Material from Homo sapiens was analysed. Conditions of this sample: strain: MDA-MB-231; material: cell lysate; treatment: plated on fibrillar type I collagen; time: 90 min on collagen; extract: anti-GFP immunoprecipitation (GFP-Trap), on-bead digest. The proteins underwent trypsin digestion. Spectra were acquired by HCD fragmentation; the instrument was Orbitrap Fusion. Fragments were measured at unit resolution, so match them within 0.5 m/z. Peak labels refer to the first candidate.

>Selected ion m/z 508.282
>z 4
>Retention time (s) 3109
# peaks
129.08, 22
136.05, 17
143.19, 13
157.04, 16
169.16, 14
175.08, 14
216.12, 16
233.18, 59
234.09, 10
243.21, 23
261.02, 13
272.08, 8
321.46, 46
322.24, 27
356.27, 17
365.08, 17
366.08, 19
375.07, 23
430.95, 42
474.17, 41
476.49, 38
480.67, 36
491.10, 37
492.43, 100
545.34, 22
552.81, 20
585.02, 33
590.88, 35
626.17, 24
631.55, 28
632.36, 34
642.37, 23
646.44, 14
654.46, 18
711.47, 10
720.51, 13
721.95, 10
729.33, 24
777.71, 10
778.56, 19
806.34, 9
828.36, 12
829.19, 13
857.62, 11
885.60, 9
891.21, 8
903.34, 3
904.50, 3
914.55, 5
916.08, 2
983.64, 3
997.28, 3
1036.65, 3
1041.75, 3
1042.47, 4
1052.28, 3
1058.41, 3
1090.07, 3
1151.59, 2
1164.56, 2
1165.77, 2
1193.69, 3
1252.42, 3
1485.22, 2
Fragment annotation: 175.08 -> y1 +R | 545.34 -> y4 +EIQ | 642.37 -> y5 +P | 729.33 -> y6 +S | 857.62 -> y7 +K | 720.51 -> y12^2 | 480.67 -> y12^3 | 777.71 -> y13^2 +D | 828.36 -> y14^2 +T | 552.81 -> y14^3 | 885.60 -> y15^2 +N | 590.88 -> y15^3 | 261.02 -> b2 +M(ox)I | 375.07 -> b3 +N | 474.17 -> b8^2 | 157.04 -> y1-H2O | 243.21 -> b2-H2O | 1042.47 -> b9-H2O | 233.18 -> a2 | 711.47 -> y12-H2O^2 or y6-H2O
Peptide matches: {"M(ox)INTDLSRILKSPEIQR": 0.99}
Calculated mass: 2029.0990 Da; Matched intensity: 37%; Bonds covered: 10 of 16; Protein's organism: Homo sapiens; Neutral mass: 2029.099 Da; Order taken from the database: M1-I2, L6-R8, E14-Q16